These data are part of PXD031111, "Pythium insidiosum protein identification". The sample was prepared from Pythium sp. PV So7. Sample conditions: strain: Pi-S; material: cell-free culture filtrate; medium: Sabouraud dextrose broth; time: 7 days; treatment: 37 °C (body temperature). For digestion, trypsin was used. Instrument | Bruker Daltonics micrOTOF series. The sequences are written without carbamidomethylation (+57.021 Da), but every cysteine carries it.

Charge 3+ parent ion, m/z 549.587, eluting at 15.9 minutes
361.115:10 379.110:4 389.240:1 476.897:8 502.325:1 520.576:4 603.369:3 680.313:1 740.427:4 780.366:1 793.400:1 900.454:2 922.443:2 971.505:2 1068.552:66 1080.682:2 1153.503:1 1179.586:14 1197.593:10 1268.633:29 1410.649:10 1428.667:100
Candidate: AM[+15.9949]CAEPACHTLIEK
Est. probability: 99%
PTMs: oxidation on M2
Theoretical neutral mass: 1645.7262 Da
Cleavages seen: 10 of 13
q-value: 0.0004
Protein match: Elicitin (P43SY_003512, A0AAD5L9D0)
Residues: 65-78
Fragment assignments: 361.115: internal CAE | 379.110: b(3) | 389.240: y(3) | 502.325: y(4) | 603.369: y(5) | 740.427: y(6) | 900.454: y(7) | 971.505: y(8) | 1068.552: y(9) | 1179.586: y(10)-H2O | 1197.593: y(10) | 1268.633: y(11) | 1410.649: y(12)-H2O | 1428.667: y(12)